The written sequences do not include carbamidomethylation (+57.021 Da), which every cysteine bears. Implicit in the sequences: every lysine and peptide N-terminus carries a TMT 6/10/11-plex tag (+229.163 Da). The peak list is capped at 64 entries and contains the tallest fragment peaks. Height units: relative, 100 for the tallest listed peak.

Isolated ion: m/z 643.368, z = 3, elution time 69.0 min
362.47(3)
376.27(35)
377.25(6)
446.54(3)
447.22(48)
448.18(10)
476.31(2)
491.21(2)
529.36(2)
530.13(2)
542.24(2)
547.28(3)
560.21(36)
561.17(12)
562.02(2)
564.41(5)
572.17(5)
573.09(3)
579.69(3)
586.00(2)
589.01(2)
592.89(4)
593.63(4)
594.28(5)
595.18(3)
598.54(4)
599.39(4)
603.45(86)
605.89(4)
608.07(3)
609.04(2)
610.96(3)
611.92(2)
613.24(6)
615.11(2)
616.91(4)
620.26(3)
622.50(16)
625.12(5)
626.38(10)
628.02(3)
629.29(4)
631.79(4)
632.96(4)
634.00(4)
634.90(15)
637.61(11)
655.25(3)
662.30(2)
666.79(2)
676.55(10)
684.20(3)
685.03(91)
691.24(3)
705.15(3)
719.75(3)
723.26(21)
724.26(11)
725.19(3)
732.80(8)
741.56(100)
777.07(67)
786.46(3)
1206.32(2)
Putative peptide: FVSQETGNLYIAK
Probability correct: 99%
PTMs: only the fixed ones
Calculated monoisotopic mass: 1927.0821 Da
Bonds covered: 6 of 12
Residues the ladder does not order: F1-V2, S3-Q4, E5-L9
Matched peaks: b11++ at 741.56, b10++ at 685.03, b9++ at 603.45, b12++ at 777.07, y2+ at 447.22, y3+ at 560.21, y1+ at 376.27, y4+ at 723.26, y3+ 13C at 561.17, precursor-H2O+++ at 637.61, y4+ 13C at 724.26, b11-H2O++ or b11-NH3++ at 732.80, b4+ at 691.24, b2+ at 476.31

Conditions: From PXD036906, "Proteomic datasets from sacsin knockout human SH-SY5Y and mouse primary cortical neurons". Sample from Mus musculus. Digest: trypsin. For these spectra the fragmentation method was CID. Fragments were measured at unit resolution, so match them within 0.5 m/z.